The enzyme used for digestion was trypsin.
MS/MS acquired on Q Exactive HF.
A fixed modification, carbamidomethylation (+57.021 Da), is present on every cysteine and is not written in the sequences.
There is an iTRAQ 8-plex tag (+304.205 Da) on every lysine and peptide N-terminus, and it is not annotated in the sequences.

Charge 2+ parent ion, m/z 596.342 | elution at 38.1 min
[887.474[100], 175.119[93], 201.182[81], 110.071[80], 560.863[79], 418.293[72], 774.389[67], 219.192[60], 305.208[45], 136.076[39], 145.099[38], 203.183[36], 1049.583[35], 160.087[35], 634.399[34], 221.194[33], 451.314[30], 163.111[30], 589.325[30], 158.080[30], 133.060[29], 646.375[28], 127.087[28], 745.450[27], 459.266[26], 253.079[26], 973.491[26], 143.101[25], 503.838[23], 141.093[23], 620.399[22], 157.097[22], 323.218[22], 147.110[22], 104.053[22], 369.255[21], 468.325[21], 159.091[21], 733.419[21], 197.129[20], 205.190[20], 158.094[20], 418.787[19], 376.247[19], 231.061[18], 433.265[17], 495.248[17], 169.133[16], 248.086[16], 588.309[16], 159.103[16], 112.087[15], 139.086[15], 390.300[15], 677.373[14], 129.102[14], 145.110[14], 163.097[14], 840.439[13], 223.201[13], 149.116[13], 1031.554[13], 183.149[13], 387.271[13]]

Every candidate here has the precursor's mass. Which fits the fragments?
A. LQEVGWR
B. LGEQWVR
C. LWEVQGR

Option C: LWEVQGR. Compare the matched b and y ions: 3 for A, 3 for B and 6 for C.

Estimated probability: 95%
Peaks accounted for: [(175.119, "y1+"), (459.266, "y4+"), (588.309, "y5+"), (774.389, "y6+"), (418.293, "b1+"), (733.419, "b3+"), (158.094, "y1-NH3+"), (390.300, "a1+"), (112.087, "immonium R-NH3"), (159.091, "immonium W")]